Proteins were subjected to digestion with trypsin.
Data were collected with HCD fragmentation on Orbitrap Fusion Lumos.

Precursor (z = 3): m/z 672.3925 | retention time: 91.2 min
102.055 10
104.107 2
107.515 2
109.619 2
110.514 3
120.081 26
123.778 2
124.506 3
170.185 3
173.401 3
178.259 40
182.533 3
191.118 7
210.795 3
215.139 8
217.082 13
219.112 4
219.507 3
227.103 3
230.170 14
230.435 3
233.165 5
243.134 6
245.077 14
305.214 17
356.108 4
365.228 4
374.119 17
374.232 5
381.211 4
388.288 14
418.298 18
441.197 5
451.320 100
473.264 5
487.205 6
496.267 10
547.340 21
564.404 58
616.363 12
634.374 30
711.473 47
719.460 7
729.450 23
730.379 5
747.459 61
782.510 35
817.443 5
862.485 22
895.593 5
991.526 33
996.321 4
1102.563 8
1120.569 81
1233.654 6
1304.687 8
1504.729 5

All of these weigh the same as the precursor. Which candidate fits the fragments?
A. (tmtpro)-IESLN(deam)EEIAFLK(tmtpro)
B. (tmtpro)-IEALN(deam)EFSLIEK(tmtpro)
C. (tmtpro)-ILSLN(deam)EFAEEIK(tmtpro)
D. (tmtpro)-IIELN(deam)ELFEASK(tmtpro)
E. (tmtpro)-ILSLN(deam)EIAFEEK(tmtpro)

Answer: A

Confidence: 0.99
Peak labels: 451.320 (y1), 1120.569 (b7), 747.459 (b4), 564.404 (y2), 711.473 (y3), 782.510 (y4), 991.526 (b6), 634.374 (b3), 120.081 (F immonium), 729.450 (b4-H2O), 862.485 (b5), 547.340 (b2), 418.298 (b1), 305.214 (whole tag), 374.119 (internal-N(deam)EE), 245.077 (internal-N(deam)E), 217.082 (internal-ES), 616.363 (b3-H2O), 102.055 (E immonium), 1304.687 (b9), 1102.563 (b7-H2O), 215.139 (internal-EI-CO), 191.118 (internal-AF-CO), 719.460 (a4), 243.134 (internal-EI), 1233.654 (b8), 487.205 (internal-LN(deam)EE), 895.593 (y5), 356.108 (internal-N(deam)EE-H2O), 219.112 (internal-AF)